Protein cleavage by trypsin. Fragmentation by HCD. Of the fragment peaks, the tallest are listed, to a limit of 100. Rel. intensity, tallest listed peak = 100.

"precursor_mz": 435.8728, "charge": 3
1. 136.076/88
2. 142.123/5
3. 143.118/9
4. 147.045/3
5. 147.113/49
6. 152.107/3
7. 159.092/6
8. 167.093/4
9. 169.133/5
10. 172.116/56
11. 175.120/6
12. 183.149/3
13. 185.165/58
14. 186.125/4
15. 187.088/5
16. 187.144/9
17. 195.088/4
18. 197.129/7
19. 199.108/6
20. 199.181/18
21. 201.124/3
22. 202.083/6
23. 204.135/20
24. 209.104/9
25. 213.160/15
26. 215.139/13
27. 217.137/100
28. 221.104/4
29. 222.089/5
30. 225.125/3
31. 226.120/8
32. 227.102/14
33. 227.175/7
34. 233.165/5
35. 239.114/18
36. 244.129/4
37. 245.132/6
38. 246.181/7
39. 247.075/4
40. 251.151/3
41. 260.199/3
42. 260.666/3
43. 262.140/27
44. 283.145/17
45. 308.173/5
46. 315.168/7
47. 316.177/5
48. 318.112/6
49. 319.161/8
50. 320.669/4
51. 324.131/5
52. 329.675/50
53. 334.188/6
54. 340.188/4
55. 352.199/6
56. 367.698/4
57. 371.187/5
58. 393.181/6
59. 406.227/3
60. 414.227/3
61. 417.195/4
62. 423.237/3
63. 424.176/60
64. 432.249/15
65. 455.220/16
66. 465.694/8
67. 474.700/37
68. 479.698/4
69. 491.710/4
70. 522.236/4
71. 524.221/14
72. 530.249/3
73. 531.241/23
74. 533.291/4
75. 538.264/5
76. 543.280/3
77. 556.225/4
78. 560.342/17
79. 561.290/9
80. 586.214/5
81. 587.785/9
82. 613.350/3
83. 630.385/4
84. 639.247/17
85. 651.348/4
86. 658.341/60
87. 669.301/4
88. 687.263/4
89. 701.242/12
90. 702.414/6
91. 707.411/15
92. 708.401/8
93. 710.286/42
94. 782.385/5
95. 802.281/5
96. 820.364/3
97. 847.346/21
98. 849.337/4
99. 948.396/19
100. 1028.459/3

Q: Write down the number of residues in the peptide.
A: 11 amino acid residues.

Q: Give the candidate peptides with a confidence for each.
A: MILTHADMMDK
Probability: 0.99
Lower-ranked matches: -

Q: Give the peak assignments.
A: 217.14: a(2) | 424.18: y(7)²⁺ | 147.11: y(1) | 710.29: y(6) | 474.70: y(8)²⁺ | 262.14: y(2) | 531.24: y(9)²⁺ | 847.35: y(7) | 948.40: y(8) | 639.25: y(5) | 524.22: y(4) | 587.79: y(10)²⁺ | 465.69: y(8)-H2O²⁺ | 352.20: internal LTH | 393.18: y(3) | 334.19: b(6)²⁺ | 318.11: internal ADM | 245.13: b(2) | 324.13: internal HAD | 782.39: b(7) | 244.13: y(2)-H2O | 522.24: y(9)-H2O²⁺ | 423.24: internal LTHA